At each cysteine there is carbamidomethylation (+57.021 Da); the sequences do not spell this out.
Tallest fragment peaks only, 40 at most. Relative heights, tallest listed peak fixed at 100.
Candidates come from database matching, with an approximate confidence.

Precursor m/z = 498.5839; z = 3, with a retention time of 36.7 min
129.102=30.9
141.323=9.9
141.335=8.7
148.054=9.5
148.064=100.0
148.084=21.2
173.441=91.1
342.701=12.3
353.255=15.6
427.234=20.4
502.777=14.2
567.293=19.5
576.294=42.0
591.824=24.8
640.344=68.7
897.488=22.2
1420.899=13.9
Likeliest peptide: (ac)-GDPERPEAARPEK
ID confidence: fairly confident
Theoretical neutral mass: 1492.7270 Da
Precursor mass error: +1.9 ppm
Bond coverage: 3 of 12
From protein: Ribonucleoside-diphosphate reductase subunit M2 B (Rrm2b, Q6PEE3)
Protein positions: 2-14
Species: Mus musculus
Measured neutral mass: 1492.730 Da
Explained peaks: {"129.102": "y1-H2O", "591.824": "y10++", "640.344": "y11++", "897.488": "y8"}

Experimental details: Derived from Mus musculus. Experimental condition: material: testis lysate; treatment: SLX/SLXL1 antibody immunoprecipitation. Protein cleavage by trypsin. Fragmented using HCD.